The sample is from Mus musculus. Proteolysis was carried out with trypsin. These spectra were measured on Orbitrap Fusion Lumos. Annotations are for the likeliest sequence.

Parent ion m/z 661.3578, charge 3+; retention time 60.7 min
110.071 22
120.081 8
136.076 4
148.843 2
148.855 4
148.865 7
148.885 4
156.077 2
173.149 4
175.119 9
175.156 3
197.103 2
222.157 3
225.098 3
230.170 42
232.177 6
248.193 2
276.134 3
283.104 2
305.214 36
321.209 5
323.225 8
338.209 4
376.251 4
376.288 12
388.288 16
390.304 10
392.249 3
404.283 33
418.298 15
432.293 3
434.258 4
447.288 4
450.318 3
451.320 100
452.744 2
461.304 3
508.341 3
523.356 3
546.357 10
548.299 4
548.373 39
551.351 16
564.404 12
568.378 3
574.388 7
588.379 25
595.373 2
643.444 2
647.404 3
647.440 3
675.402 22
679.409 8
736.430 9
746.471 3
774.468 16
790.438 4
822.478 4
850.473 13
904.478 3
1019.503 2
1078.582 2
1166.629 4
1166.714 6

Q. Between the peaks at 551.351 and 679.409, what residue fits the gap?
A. That is a gap of 128.058, so it matches glutamine (Q) (residue mass 128.059).

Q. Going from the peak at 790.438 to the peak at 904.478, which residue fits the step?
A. With a residue mass of 114.043, asparagine (N) matches the gap of 114.040.

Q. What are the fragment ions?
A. 451.320 -> y1, 588.379 -> y2, 338.209 -> y3++, 790.438 -> y4, 904.478 -> y5, 452.744 -> y5++, 1019.503 -> y6, 404.283 -> b1, 551.351 -> b2, 679.409 -> b3, 736.430 -> b4, 850.473 -> b5, 1078.582 -> b7, 376.288 -> a1, 523.356 -> a2, 822.478 -> a5, 197.103 -> int SH-CO, 225.098 -> int SH, 276.134 -> int FQ, 110.071 -> immonium H, 120.081 -> immonium F, 305.214 -> cleaved tag

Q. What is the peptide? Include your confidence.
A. [+304.2071]-VFQGNLDNN[+0.9840]SHK[+304.2071] 98%

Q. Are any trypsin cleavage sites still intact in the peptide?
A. Zero missed sites.